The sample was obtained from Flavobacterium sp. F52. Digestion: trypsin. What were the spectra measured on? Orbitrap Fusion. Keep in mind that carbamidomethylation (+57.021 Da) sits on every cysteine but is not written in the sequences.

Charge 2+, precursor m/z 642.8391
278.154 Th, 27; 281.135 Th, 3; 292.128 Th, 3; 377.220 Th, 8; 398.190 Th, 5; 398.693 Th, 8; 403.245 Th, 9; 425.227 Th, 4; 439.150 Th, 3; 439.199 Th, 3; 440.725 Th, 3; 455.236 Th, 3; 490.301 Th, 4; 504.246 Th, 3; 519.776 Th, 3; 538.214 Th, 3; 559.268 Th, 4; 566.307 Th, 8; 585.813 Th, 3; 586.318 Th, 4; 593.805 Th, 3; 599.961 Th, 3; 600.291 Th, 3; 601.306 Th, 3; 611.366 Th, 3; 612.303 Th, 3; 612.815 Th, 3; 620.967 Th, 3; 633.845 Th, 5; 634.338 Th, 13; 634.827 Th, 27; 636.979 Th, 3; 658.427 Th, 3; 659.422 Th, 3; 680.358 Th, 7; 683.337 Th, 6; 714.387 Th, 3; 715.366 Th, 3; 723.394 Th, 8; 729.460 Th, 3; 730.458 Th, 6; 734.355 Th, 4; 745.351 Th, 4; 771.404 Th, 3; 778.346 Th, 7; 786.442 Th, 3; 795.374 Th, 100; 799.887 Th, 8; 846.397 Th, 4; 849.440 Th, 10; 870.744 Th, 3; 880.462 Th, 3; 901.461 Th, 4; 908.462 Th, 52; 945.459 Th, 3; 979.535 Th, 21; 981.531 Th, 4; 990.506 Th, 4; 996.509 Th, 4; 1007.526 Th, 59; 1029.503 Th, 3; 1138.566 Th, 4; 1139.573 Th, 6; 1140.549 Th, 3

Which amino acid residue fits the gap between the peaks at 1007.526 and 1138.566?
The peaks are 131.040 apart, matching methionine (M) with residue mass 131.040.

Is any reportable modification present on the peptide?
No modifications to list.

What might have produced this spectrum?
RVFYNDLVMK - 99%

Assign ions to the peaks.
b_6 (795.374), b_8 (1007.526), b_7 (908.462), y_2 (278.154), a_8 (979.535), b_3 (403.245), b_4 (566.307), y_3 (377.220), b_6-NH3 (778.346), b_6 2+ (398.190), b_9 (1138.566), y_4 (490.301), b_8-NH3 (990.506), a_7 (880.462), y_8 (1029.503)

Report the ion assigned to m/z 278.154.
m/z 278.154: y_2, the last 2 residues (MK), charge 1+.

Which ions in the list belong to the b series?
b3, b4, b6, b7, b8 and b9.

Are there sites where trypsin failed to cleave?
The number of missed sites is 1: after R1.